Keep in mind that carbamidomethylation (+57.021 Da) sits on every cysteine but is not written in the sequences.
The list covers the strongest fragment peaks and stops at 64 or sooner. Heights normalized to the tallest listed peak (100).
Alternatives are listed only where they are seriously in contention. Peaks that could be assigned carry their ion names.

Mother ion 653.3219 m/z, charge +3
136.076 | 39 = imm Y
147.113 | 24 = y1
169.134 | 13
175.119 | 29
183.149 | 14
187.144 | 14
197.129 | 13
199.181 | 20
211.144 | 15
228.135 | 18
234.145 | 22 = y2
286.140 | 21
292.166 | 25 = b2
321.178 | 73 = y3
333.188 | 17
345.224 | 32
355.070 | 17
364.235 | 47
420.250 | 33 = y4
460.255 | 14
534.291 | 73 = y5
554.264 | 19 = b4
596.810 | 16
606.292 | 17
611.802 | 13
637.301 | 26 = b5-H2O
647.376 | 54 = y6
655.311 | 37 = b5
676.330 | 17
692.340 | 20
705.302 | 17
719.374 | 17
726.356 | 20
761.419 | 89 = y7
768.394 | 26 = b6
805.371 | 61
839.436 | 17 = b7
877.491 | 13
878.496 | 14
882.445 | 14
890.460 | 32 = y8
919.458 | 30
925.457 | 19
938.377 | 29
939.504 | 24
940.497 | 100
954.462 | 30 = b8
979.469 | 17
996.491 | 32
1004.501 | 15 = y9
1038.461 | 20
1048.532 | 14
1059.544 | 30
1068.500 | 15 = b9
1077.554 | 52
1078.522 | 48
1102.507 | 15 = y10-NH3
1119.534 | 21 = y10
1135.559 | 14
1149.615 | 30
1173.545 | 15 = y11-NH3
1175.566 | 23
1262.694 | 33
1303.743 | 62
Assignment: YKFDTIADNENLNVSSK, 99%
Modifications: none
Calculated monoisotopic mass: 1956.9429 Da
Matched intensity: 39%
Cleavages seen: 14 of 16
From protein: Membrane protein insertase YidC (yidC, A0A7H8UE91)
Location: 232-248
Precursor neutral mass: 1956.944 Da

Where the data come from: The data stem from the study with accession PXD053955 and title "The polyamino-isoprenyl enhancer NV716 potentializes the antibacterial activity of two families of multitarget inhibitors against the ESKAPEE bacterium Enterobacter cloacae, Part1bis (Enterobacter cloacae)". Sample from Enterobacter cloacae. Experimental condition: strain: ATCC 23355; material: cell lysate; extract: streptavidin enrichment of click-labelled proteins. Proteins were cut into peptides with trypsin. What were the spectra measured on? Q Exactive Plus. Fragment peaks have been charge-reduced to 1+ wherever their charge could be determined.